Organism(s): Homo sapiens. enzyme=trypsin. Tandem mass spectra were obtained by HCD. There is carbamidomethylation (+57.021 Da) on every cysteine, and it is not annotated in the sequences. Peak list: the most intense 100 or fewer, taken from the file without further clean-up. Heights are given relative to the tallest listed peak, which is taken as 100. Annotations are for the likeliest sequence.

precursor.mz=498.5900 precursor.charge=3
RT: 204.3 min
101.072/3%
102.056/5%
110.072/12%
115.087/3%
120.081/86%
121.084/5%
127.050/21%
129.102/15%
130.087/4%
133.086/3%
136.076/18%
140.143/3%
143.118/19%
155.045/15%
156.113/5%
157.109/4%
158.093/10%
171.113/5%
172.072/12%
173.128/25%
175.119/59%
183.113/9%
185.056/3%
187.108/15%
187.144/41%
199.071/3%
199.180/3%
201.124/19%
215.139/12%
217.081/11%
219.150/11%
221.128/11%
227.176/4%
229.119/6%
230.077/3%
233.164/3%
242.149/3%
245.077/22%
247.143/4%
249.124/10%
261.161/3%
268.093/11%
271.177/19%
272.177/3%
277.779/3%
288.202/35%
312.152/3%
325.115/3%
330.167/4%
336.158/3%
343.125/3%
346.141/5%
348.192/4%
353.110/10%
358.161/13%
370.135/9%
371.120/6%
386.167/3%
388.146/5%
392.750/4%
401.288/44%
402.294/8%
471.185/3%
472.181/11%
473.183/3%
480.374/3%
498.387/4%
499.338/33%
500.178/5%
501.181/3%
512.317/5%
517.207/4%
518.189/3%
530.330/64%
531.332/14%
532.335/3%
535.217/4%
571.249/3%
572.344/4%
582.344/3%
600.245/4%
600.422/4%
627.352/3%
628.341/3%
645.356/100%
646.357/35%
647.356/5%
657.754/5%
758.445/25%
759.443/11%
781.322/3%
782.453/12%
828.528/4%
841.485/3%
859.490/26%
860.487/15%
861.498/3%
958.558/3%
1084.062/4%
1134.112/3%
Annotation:
y1: 175.119
y2: 288.202
y3: 401.288
y4: 530.330
y5: 645.356
y6: 758.445
y7: 859.490
y8: 958.558
b2: 172.072
b4: 388.146
b5: 535.217
y1-H2O: 157.109
y1-NH3: 158.093
y2-NH3: 271.177
y4-H2O: 512.317
y5-H2O: 627.352
y7-H2O: 841.485
b2-NH3: 155.045
b4-H2O: 370.135
b4-NH3: 371.120
b5-H2O: 517.207
b5-NH3: 518.189
internal-VT-CO: 173.128
internal-VT-H2O: 183.113
internal-TL-CO: 187.144
internal-DT-H2O: 199.071
internal-IL-CO: 199.180
internal-VT: 201.124
internal-TL: 215.139
internal-DT: 217.081
internal-FV-CO: 219.150
internal-TF-CO: 221.128
internal-IL: 227.176
internal-LD: 229.119
internal-ND: 230.077
internal-DE: 245.077
internal-FV: 247.143
internal-TF: 249.124
internal-TLD: 330.167
internal-TFV: 348.192
internal-LDE: 358.161
imm. E: 102.056
imm. F: 120.081
imm. F isotope: 121.084
y3 isotope: 402.294
y4 isotope: 531.332
y4 2nd isotope: 532.335
y5 isotope: 646.357
y5 2nd isotope: 647.356
y6 isotope: 759.443
y7 isotope: 860.487
y7 2nd isotope: 861.498
Top candidate: GNDTFVTLDEILR as its M+1 isotope [highly likely, 90%]
Modifications: none
Calculated mass: 1491.7569 Da
Cleavages seen: 10 of 12
Organism: Homo sapiens
Residues whose order the peaks leave open: G1-N2, D3-T4